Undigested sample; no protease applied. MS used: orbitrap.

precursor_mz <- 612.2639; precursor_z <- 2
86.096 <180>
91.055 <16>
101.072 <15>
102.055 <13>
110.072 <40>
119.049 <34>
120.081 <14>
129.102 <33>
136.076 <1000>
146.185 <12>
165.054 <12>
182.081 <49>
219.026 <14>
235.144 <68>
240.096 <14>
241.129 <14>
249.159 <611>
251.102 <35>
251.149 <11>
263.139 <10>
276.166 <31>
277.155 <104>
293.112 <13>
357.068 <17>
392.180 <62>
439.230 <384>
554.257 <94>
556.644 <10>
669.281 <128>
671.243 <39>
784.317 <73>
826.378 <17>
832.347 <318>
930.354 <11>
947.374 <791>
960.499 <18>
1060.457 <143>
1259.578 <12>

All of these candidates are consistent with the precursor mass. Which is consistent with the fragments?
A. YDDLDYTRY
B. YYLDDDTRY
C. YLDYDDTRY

Option C.

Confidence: firm, 99%
Peak labels:
| m/z | ion |
|---|---|
| 86.096 | L/I immonium |
| 136.076 | Y immonium |
| 182.081 | y1 |
| 249.159 | a2 |
| 277.155 | b2 |
| 392.180 | b3 |
| 439.230 | y3 |
| 554.257 | y4 |
| 669.281 | y5 |
| 832.347 | y6 |
| 930.354 | y7-17 |
| 947.374 | y7 |
| 1060.457 | y8 |